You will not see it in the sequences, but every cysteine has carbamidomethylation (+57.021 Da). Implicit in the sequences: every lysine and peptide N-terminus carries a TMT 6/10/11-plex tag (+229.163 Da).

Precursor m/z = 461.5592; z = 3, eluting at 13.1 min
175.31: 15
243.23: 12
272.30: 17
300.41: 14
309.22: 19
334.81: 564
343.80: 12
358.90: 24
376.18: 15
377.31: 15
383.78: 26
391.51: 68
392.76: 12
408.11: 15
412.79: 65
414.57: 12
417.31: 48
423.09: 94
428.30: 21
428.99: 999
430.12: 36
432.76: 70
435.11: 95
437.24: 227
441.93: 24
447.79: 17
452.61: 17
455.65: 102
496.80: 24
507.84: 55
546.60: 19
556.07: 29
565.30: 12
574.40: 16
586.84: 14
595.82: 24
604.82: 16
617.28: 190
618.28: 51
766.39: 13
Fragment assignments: 617.28 (y5); 496.80 (b6²⁺); 334.81 (b4-H3PO4²⁺); 423.09 (b5-H2O²⁺); 556.07 (b8-H3PO4²⁺); 595.82 (b8-H2O²⁺); 428.99 (precursor-H3PO4³⁺); 455.65 (precursor-H2O³⁺); 618.28 (y5 13C)
Best match: RVNS(ph)PESER, 0.98
Mods: phosphorylation on S4 | Chemical formula: C50[13C]4H93N17[15N]O22P | Theoretical neutral mass: 1381.6554 Da | Precursor mass error: +0.3 ppm | Backbone bonds with an ion: 2 of 8

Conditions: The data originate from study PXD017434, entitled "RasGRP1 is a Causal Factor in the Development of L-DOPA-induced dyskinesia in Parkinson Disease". Sampled organism(s): Mus musculus. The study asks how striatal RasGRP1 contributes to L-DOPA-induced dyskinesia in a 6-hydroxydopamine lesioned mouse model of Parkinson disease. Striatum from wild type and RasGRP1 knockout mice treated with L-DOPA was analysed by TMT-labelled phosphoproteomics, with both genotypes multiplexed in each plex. The sample: material: striatum; treatment: L-DOPA; extract: phosphopeptide enrichment (Fe-NTA). The sample was digested using trypsin. These are CID spectra acquired on Orbitrap Fusion. The fragment scans are low resolution (about ±0.5 m/z).